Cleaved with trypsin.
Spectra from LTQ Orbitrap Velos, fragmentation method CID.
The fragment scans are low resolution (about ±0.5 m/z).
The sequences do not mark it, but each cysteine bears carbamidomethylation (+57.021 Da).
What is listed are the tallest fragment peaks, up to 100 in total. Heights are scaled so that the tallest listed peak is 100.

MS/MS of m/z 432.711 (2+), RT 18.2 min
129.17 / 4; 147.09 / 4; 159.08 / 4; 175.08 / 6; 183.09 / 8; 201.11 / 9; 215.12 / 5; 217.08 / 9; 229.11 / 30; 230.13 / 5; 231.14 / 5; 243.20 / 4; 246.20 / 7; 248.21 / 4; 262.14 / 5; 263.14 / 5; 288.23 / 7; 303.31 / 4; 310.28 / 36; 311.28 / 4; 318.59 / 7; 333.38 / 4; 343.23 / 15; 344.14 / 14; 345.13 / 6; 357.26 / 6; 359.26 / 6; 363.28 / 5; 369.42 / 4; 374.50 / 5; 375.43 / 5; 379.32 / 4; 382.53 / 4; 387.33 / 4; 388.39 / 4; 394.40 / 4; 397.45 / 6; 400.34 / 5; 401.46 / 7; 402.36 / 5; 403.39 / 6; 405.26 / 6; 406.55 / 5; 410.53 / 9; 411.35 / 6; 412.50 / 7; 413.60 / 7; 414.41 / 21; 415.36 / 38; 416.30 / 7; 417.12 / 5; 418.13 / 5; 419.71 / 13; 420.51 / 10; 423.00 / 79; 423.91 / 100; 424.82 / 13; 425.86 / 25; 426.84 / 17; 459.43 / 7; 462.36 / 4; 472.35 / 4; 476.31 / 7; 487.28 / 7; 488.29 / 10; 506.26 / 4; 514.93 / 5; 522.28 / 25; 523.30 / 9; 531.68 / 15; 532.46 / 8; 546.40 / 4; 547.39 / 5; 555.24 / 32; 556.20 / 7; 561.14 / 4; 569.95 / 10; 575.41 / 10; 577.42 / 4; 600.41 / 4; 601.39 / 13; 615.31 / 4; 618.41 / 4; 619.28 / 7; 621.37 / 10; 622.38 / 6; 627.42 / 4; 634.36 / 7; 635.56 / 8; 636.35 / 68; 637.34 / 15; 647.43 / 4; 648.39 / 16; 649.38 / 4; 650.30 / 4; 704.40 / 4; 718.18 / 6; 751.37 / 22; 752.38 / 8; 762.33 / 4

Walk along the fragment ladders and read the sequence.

The precursor sits at m/z 432.711 with charge 2+, so the neutral mass is 863.407 Da.

In the y series, reading runs from the C-terminus and begins at water plus a proton (19.018):
y1 147.09: +128.07 = K/Q
y2 310.28: +163.19 = Y
y4 522.28: +212.00 = a gap, perhaps D + P, or L/I + V
y5 636.35: +114.07 = N
y6 751.37: +115.02 = D
Beyond the last y ion, up to the whole peptide (MH+): 113.04 = L/I

b series, N-terminal end first, starting from the mass of a proton (1.007):
b2 229.11: +228.10 = a gap, perhaps D + L/I, or E + V, or M + P, or N + N
b3 343.23: +114.12 = N
b5 555.24: +212.01 = a gap, perhaps D + P, or L/I + V
Last b -> MH+ - H2O (whole peptide): 291.16 = a gap, perhaps C(+57.02) + M, or K/Q + Y

These steps get as far as LDN[gap 212.01]Y(K/Q), leaving the gaps open. L = Leu or Ile.

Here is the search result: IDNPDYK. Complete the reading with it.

The gap of 212.01 is PD, calculated 212.080.
Whole peptide: calculated 863.402 Da, measured 863.407.

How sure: near certain, 99%
Marked peaks: 129.17 -> y1-H2O, 147.09 -> y1, 201.11 -> a2, 229.11 -> b2, 310.28 -> y2, 343.23 -> b3, 423.91 -> p-H2O 2+, 522.28 -> y4, 523.30 -> y4 M+1, 555.24 -> b5, 556.20 -> b5 M+1, 619.28 -> y5-NH3, 636.35 -> y5, 637.34 -> y5 M+1, 751.37 -> y6, 752.38 -> y6 M+1